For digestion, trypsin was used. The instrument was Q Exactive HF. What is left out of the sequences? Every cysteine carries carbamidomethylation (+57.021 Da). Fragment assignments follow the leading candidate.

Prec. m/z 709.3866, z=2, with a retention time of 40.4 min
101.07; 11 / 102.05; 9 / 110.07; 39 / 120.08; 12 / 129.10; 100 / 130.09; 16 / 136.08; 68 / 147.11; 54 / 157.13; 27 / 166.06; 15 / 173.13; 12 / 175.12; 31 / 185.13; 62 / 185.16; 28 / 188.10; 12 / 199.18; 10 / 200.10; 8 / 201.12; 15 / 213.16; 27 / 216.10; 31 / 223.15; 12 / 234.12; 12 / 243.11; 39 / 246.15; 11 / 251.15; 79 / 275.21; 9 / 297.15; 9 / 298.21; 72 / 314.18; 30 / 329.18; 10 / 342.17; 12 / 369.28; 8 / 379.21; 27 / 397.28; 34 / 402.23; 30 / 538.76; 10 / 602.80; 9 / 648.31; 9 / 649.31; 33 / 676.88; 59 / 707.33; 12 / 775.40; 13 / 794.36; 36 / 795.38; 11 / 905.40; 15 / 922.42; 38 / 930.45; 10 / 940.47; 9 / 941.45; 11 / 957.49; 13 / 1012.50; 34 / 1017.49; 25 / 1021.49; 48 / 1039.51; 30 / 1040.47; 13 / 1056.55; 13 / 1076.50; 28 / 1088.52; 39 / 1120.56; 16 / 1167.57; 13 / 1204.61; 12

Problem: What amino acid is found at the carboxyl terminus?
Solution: K, lysine.

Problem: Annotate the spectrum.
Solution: y1-H2O 129.10, b3 298.21, b2 185.13, y1 147.11, y10 1021.49, y9 922.42, y8 794.36, b4 397.28, y4 402.23, a2 157.13, y11 1120.56, y1-NH3 130.09, y2-NH3 201.12, y9-NH3 905.40, y10-CH4SO 957.49, y11-CH4SO 1056.55, y7 707.33, Imm-Q 101.07, a4 369.28

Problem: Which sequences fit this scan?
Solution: AIIVVQSGM(ox)TPSAK [almost certain, 99%]

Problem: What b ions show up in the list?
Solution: b2, b3 and b4.

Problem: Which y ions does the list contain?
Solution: y1, y4, y7, y8, y9, y10 and y11.

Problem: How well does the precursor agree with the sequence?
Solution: m/z calculated: 709.3896. Resulting error: -4.2 ppm.

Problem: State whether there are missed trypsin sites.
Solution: No, none.